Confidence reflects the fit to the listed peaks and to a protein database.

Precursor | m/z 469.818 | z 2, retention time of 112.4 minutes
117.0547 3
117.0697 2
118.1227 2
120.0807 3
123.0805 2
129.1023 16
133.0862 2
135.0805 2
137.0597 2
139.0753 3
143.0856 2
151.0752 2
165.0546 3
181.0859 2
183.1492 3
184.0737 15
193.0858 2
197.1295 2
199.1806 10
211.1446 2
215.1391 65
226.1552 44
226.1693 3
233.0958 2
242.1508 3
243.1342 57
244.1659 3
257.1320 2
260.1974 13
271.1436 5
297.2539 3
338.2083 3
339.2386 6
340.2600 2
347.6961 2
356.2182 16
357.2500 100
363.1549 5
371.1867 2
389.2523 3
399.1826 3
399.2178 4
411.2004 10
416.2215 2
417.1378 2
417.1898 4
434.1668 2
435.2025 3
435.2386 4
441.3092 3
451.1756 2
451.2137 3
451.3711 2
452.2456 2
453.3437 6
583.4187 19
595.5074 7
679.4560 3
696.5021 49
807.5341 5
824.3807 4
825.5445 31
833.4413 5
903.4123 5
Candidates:
- IELLLPKL, almost certain
Formula: C46H83N9O11; Calculated mass: 937.6212 Da; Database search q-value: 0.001; Protein match: Signal transducer and activator of transcription 2 (STAT2, P52630); Protein positions: 228-235; Species: Homo sapiens; Precursor neutral mass: 937.621 Da; Residues the ladder does not order: none
Explained peaks:
117.0547 3 [unassigned]
117.0697 2 [unassigned]
118.1227 2 [unassigned]
120.0807 3 [unassigned]
123.0805 2 [unassigned]
129.1023 16 [unassigned]
133.0862 2 [unassigned]
135.0805 2 [unassigned]
137.0597 2 [unassigned]
139.0753 3 [unassigned]
143.0856 2 [unassigned]
151.0752 2 [unassigned]
165.0546 3 [unassigned]
181.0859 2 [unassigned]
183.1492 3 [internal LP-CO]
184.0737 15 [unassigned]
193.0858 2 [unassigned]
197.1295 2 [unassigned]
199.1806 10 [unassigned]
211.1446 2 [internal LP]
215.1391 65 [a2+]
226.1552 44 [internal PK]
226.1693 3 [unassigned]
233.0958 2 [unassigned]
242.1508 3 [unassigned]
243.1342 57 [b2+]
244.1659 3 [unassigned]
257.1320 2 [unassigned]
260.1974 13 [y2+]
271.1436 5 [unassigned]
297.2539 3 [unassigned]
338.2083 3 [b3-H2O+]
339.2386 6 [y3-H2O+]
340.2600 2 [internal LLL]
347.6961 2 [unassigned]
356.2182 16 [b3+]
357.2500 100 [y3+]
363.1549 5 [unassigned]
371.1867 2 [unassigned]
389.2523 3 [unassigned]
399.1826 3 [unassigned]
399.2178 4 [unassigned]
411.2004 10 [unassigned]
416.2215 2 [unassigned]
417.1378 2 [unassigned]
417.1898 4 [unassigned]
434.1668 2 [unassigned]
435.2025 3 [unassigned]
435.2386 4 [unassigned]
441.3092 3 [unassigned]
451.1756 2 [unassigned]
451.2137 3 [unassigned]
451.3711 2 [unassigned]
452.2456 2 [unassigned]
453.3437 6 [unassigned]
583.4187 19 [y5+]
595.5074 7 [unassigned]
679.4560 3 [unassigned]
696.5021 49 [y6+]
807.5341 5 [b7+]
824.3807 4 [unassigned]
825.5445 31 [y7+]
833.4413 5 [unassigned]
903.4123 5 [unassigned]

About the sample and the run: This one is from Homo sapiens. Recorded for this sample: material: primary tumor tissue (large intestine); clinical group: colorectal adenocarcinoma; extract: HLA class I peptides (W6/32 immunoprecipitation). Digestion: none; peptides measured without protease treatment. Instrument used: Orbitrap Ascend.